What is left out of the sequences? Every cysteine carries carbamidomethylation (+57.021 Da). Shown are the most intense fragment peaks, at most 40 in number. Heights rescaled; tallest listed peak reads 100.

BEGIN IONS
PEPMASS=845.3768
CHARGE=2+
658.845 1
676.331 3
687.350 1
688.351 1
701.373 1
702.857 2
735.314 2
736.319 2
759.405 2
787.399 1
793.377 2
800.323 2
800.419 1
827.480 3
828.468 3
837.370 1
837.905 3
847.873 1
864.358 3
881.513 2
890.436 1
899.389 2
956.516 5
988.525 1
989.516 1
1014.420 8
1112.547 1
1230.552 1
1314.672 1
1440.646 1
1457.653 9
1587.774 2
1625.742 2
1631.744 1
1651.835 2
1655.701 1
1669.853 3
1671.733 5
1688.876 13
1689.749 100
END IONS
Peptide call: TMTQK[hydroxyisobutyryl]DVEDM[Oxidation]FSR [weak]
Precursor neutral mass: 1688.739 Da
Labelled peaks:
- 676.331: b(5)
- 736.319: y(6)-CH4SO
- 800.323: y(6)
- 899.389: y(7)
- 1014.420: y(8)
- 1457.653: y(11)
- 1689.749: prec

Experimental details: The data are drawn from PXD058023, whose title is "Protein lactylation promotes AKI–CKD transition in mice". Species sampled: Mus musculus. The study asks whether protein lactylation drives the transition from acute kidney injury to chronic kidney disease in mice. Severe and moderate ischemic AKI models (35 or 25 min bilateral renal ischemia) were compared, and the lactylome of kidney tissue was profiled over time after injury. Experimental condition: material: kidney. Proteolysis was carried out with trypsin. The data come from timsTOF Pro. These are deconvoluted peaks, so an ion of higher charge, the precursor included, can appear at its 1+ m/z.